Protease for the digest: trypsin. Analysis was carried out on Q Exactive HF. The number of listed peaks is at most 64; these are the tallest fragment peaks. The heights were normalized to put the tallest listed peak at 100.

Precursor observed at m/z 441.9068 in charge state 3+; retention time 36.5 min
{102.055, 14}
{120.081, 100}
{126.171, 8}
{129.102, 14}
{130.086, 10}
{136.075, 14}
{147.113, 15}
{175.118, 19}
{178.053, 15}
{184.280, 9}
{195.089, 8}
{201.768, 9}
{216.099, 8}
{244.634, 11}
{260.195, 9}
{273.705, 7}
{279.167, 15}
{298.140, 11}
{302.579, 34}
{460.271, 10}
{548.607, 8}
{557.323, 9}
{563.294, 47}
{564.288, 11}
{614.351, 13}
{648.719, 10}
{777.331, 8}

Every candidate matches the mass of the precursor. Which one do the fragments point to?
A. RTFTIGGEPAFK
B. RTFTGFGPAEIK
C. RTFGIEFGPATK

RTFTGFGPAEIK, listed as B. Ion types: b and y; matched: 1 for A, 7 for B and 1 for C.

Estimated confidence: near certain, 99%
Fragment assignments:
147.113  y1
260.195  y2
460.271  y4
557.323  y5
279.167  y5++
614.351  y6
563.294  b5
129.102  y1-H2O
130.086  y1-NH3
244.634  b4-H2O++
298.140  internal-PAE
102.055  imm. E
120.081  imm. F